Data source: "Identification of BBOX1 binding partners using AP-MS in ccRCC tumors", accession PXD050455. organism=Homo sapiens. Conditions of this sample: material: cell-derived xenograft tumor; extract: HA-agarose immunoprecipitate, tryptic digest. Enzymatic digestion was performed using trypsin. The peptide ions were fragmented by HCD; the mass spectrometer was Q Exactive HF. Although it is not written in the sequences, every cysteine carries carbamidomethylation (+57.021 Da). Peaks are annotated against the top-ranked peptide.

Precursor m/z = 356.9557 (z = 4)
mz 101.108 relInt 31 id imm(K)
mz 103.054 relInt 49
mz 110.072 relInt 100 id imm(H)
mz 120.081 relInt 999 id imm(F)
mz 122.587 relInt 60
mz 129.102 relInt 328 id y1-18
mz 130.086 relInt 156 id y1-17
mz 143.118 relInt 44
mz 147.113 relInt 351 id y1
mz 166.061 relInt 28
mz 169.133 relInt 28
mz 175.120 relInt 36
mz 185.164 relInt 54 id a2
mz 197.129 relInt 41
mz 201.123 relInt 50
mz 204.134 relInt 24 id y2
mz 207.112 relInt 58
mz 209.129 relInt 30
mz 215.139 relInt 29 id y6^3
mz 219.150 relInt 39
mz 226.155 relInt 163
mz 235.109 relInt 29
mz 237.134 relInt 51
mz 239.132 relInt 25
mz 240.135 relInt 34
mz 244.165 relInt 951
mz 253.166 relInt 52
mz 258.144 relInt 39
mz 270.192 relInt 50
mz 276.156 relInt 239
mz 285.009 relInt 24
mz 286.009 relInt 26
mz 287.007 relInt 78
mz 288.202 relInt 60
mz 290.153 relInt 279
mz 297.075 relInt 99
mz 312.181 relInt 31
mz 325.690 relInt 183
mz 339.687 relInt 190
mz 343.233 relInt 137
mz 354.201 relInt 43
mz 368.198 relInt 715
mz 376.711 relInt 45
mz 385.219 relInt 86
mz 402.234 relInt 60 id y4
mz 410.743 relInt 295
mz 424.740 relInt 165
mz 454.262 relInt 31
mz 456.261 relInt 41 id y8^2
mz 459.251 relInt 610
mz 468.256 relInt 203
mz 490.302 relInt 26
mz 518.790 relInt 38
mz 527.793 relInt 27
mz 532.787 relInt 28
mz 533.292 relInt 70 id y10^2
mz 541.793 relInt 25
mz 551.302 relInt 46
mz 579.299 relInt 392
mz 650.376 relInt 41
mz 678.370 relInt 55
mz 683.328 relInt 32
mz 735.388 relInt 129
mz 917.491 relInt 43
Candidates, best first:
1) VLFGPHMLKPTGK | moderate